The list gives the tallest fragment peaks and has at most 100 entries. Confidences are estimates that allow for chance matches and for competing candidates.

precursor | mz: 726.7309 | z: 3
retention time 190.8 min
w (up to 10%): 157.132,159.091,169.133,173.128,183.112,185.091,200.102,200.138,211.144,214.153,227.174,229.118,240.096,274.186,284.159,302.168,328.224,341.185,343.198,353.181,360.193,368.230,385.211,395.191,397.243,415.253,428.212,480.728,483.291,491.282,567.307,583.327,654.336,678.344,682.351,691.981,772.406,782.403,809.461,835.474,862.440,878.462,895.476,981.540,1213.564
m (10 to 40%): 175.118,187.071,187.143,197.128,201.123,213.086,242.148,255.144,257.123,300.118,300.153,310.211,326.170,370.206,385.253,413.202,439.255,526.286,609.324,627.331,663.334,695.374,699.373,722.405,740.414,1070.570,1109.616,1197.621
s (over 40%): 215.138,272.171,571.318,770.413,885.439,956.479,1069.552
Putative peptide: LTISPDLLQQLADAQGELPR
Probability: 99%
PTMs: none
Intensity explained: 85%
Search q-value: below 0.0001
Protein match: Transaldolase (tal, Q9I047)
Protein positions: 234-253
Protein's organism: Pseudomonas aeruginosa
Matched peaks: 173.128 -> internal-IS-CO; 175.118 -> y(1); 183.112 -> internal-IS-H2O; 185.091 -> internal-SP; 187.071 -> internal-AD; 187.143 -> a(2); 197.128 -> b(2)-H2O; 200.102 -> internal-AQ; 201.123 -> internal-IS; 211.144 -> internal-LP; 213.086 -> internal-PD; 214.153 -> internal-LQ-CO; 215.138 -> b(2); 227.174 -> internal-LL; 229.118 -> internal-DL; 242.148 -> internal-LQ; 255.144 -> y(2)-NH3; 257.123 -> internal-QQ; 272.171 -> y(2); 284.159 -> internal-TIS-H2O; 300.118 -> internal-SPD; 300.153 -> internal-LAD; 302.168 -> internal-TIS; 310.211 -> b(3)-H2O; 326.170 -> internal-PDL; 328.224 -> b(3); 341.185 -> y(6)-H2O²⁺; 368.230 -> y(3)-NH3; 370.206 -> internal-LQQ; 385.253 -> y(3); 397.243 -> b(4)-H2O; 413.202 -> internal-ISPD; 415.253 -> b(4); 428.212 -> internal-QLAD; 439.255 -> internal-PDLL; 483.291 -> internal-LLQQ; 567.307 -> internal-PDLLQ; 571.318 -> y(5); 609.324 -> b(6)-H2O; 627.331 -> b(6); 654.336 -> y(12)-H2O²⁺; 663.334 -> y(12)²⁺; 682.351 -> y(6)-NH3; 695.374 -> internal-PDLLQQ; 699.373 -> y(6); 722.405 -> b(7)-H2O; 740.414 -> b(7); 770.413 -> y(7); 885.439 -> y(8); 956.479 -> y(9); 1069.552 -> y(10); 1109.616 -> b(10); 1197.621 -> y(11)

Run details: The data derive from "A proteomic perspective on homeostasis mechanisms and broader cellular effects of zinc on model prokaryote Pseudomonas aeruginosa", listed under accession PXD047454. Sample: Pseudomonas aeruginosa PAO1. Sample conditions: material: cells; medium: M9 minimal medium; time: 16 h (mid-log phase). The peptides result from digestion with trypsin. Note that the instrument was Q Exactive.